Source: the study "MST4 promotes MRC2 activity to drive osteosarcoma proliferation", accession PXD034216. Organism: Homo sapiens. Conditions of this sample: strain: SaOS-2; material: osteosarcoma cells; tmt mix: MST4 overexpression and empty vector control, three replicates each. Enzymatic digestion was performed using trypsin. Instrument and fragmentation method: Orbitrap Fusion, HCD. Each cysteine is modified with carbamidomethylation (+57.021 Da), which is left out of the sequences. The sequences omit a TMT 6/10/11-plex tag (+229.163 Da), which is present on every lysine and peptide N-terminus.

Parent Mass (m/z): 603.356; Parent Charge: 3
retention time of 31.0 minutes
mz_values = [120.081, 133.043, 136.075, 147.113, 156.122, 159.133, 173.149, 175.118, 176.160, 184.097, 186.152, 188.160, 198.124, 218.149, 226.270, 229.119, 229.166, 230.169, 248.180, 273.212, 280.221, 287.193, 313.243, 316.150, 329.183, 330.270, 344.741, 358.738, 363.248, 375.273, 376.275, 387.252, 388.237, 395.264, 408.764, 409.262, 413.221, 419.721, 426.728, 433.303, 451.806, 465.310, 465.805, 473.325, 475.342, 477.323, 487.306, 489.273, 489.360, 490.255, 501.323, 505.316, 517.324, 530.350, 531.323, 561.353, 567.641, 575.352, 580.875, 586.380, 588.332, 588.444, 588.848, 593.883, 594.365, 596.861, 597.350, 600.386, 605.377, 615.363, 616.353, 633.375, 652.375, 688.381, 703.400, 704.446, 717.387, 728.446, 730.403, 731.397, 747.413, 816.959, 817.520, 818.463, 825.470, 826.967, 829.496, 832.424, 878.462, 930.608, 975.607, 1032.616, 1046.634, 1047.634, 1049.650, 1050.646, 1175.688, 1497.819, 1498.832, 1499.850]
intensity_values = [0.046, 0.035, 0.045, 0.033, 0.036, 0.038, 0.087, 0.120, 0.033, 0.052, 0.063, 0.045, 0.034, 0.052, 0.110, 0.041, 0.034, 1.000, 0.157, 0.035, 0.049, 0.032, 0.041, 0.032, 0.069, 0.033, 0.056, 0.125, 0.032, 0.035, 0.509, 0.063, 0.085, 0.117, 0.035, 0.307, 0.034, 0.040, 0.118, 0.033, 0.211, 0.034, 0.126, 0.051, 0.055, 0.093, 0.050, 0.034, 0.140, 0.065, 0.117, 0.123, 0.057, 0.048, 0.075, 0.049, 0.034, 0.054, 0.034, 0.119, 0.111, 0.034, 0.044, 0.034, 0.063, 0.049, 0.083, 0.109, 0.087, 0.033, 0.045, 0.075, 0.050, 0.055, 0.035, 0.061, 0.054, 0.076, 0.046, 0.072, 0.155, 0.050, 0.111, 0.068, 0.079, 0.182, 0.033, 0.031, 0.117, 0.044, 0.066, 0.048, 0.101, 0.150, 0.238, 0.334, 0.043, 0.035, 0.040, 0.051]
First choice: KETIMNQEK 99%
Modified residues: only the fixed ones
Molecular formula: C70[13C]12H141N16[15N]3O23S
Bond coverage: 7 of 8
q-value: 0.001
Protein match: Transcription factor BTF3 (BTF3, P20290)
Observed mass: 1807.046 Da
Peptide ends: one end was not made by the enzyme
Order not fixed by the main ion series: K1-E2
Annotation: whole tag at 230.169, b_2++ at 358.738, y_1+ at 376.275, b_3++ at 409.262, b_4++ at 465.805, y_2-H2O+ at 487.306, y_2+ at 505.316, b_5++ at 531.323, prec-H2O+++ at 597.350, y_3-H2O+ at 615.363, y_3-NH3+ at 616.353, y_3+ at 633.375, b_7++ at 652.375, y_4-NH3+ at 730.403, y_4+ at 747.413, b_3+ at 817.520, y_5+ at 878.462, b_4+ at 930.608, b_6+ at 1175.688